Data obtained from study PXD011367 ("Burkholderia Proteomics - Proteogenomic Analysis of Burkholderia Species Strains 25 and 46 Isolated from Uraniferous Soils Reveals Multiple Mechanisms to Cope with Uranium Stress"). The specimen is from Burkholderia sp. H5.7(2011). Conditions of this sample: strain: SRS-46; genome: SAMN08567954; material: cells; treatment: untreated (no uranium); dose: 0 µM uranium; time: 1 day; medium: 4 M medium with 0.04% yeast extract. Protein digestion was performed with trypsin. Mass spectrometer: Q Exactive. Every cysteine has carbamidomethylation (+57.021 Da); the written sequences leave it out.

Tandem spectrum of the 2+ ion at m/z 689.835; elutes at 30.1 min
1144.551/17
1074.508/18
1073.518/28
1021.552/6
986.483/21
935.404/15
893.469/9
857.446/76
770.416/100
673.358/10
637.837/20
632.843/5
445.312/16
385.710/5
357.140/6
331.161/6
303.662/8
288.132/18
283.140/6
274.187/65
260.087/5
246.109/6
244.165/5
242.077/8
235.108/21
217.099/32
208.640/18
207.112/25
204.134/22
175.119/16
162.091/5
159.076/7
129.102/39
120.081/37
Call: FSASESPGQVDVR
Confidence: 99%
Competing matches: none found
Formula: C58H91N17O22 | Calculated monoisotopic mass: 1377.6525 Da | Explained intensity: 70% | Bond coverage: 8 of 12 | Order taken from the database: F1-S2, G8-D11
Ion assignments:
1144.551/17 y11
1074.508/18 ?
1073.518/28 y10
1021.552/6 ?
986.483/21 y9
935.404/15 ?
893.469/9 ?
857.446/76 y8
770.416/100 y7
673.358/10 y6
637.837/20 ?
632.843/5 ?
445.312/16 ?
385.710/5 y7 2+
357.140/6 ?
331.161/6 ?
303.662/8 ?
288.132/18 b3-H2O
283.140/6 int PGQ
274.187/65 y2
260.087/5 ?
246.109/6 int SAS
244.165/5 ?
242.077/8 ?
235.108/21 b2
217.099/32 b2-H2O
208.640/18 ?
207.112/25 a2
204.134/22 ?
175.119/16 y1
162.091/5 ?
159.076/7 int SA
129.102/39 ?
120.081/37 imm. F